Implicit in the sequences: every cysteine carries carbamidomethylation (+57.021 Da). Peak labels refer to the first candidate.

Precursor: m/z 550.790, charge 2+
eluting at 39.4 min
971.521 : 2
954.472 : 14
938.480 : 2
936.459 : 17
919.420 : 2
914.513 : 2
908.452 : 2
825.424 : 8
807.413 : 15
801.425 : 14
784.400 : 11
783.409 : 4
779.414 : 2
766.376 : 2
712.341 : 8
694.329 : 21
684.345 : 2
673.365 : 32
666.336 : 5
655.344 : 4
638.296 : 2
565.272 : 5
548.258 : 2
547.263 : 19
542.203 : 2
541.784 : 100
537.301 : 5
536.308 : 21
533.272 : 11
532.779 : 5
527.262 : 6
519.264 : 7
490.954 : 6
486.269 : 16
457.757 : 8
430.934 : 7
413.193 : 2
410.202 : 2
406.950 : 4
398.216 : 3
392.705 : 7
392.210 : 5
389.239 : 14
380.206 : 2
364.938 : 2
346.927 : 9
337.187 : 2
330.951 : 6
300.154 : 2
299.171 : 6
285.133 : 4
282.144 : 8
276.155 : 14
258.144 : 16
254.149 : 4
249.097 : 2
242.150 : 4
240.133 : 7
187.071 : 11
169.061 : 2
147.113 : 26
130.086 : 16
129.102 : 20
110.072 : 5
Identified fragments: 110.072 imm. H | 129.102 y1-H2O | 130.086 y1-NH3 | 147.113 y1 | 169.061 b2-H2O | 187.071 b2 | 242.150 int LQ | 258.144 y2-H2O | 276.155 y2 | 282.144 b3-H2O | 285.133 int HF | 299.171 int GLQ | 300.154 b3 | 337.187 y5 2+ | 389.239 y3 | 392.210 y6-H2O 2+ | 392.705 y6-NH3 2+ | 398.216 int HFL | 410.202 b4-H2O | 413.193 int QHF | 457.757 y7 2+ | 486.269 y8 2+ | 527.262 int HFLE | 536.308 y4 | 541.784 precursor-H2O 2+ | 547.263 b5-H2O | 565.272 b5 | 673.365 y5 | 684.345 a6 | 694.329 b6-H2O | 712.341 b6 | 783.409 y6-H2O | 784.400 y6-NH3 | 801.425 y6 | 807.413 b7-H2O | 825.424 b7 | 914.513 y7 | 936.459 b8-H2O | 954.472 b8
First choice: Q[+0.9840]GLQHFLEK (confident, 99%)
Mods: deamidation on Q1 | Elemental formula: C50H77N13O15 | Calculated mass: 1099.5662 Da | Matched intensity: 83% | Bond coverage: 8 of 8 | Source protein: Sorting nexin-11 (SNX11, Q9Y5W9) | Position in protein: 101-109 | Protein's organism: Homo sapiens | Order not fixed by the main ion series: none

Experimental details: The sample comes from Homo sapiens. Proteolytic enzyme: trypsin. Tandem mass spectra were obtained by HCD.